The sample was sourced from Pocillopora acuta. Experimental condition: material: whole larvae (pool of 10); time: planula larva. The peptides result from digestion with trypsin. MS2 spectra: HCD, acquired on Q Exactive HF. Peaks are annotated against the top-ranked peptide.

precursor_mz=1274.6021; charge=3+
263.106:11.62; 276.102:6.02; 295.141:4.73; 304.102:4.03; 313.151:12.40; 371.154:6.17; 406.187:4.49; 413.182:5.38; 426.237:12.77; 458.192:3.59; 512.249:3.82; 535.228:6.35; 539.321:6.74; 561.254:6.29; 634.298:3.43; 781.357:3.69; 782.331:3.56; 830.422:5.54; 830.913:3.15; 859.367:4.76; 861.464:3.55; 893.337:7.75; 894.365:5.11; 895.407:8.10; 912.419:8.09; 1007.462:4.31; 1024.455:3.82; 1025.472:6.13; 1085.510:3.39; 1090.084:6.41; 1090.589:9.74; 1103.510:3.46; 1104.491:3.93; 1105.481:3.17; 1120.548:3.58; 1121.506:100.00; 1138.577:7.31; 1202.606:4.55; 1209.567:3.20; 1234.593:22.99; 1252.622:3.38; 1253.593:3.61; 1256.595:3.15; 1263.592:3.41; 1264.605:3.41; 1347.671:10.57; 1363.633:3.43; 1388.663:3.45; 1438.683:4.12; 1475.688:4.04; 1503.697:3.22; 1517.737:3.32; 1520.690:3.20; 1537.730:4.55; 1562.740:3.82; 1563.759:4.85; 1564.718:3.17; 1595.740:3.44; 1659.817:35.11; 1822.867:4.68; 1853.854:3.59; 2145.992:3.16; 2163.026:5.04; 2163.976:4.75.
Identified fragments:
y9	1121.51
y14	1659.82
y10	1234.59
internal PSQL	426.24
internal PSQ	313.15
y11	1347.67
y7	895.41
b9	912.42
b11	1138.58
internal PSQLL	539.32
y4	535.23
y9++	561.25
y14++	830.42
b20	2163.03
internal PSQ-H2O	295.14
y15	1822.87
b15	1537.73
y3	406.19
b14	1438.68
y9-NH3	1104.49
y8	1024.46
y13	1562.74
y6	781.36
b12	1253.59
b11-H2O	1120.55
y9-H2O	1103.51
y5	634.30
b13-H2O	1363.63
b20-NH3	2145.99
Top candidate: GYDGPPPDILIDQGVADEFYPSQLLPENFVEAC[+57.0215]R
Probability: 0.99
Alternatives: n/a
Mods: carbamidomethylation on C33
Precursor error: -2.2 ppm
Matched intensity: 66%
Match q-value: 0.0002
Order taken from the database: G1-I9, Q13-G14, A16-F19, S22-Q23, A32-R34